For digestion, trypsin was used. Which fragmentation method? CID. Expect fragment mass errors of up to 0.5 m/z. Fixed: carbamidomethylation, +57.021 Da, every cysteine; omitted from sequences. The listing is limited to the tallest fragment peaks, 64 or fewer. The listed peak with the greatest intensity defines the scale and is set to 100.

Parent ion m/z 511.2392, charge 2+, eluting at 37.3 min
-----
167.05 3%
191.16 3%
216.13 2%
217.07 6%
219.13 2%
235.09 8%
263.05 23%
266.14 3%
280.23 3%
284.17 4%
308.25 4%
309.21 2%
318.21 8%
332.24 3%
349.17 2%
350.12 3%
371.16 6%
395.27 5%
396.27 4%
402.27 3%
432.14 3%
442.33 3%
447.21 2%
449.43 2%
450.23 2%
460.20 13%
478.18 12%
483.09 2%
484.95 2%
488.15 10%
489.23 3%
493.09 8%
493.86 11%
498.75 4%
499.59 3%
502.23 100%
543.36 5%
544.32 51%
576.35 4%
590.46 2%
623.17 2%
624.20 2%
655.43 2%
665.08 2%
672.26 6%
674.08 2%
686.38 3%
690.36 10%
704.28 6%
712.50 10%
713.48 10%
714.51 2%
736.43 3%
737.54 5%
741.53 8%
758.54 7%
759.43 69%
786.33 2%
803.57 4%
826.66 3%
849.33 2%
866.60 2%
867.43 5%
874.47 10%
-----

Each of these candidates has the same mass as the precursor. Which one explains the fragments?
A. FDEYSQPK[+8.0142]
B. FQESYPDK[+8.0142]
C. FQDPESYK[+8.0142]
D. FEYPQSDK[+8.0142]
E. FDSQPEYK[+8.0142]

Answer: E

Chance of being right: 99%
Ions assigned: a(2) 235.09, b(2) 263.05, y(2) 318.21, b(3)-H2O 332.24, b(3) 350.12, y(3) 447.21, b(4)-H2O 460.20, b(4) 478.18, precursor-H2O²⁺ 502.23, y(4) 544.32, y(5)-NH3 655.43, y(5) 672.26, b(6)-H2O 686.38, b(6) 704.28, y(6) 759.43, b(7)-H2O 849.33, b(7) 867.43, y(7) 874.47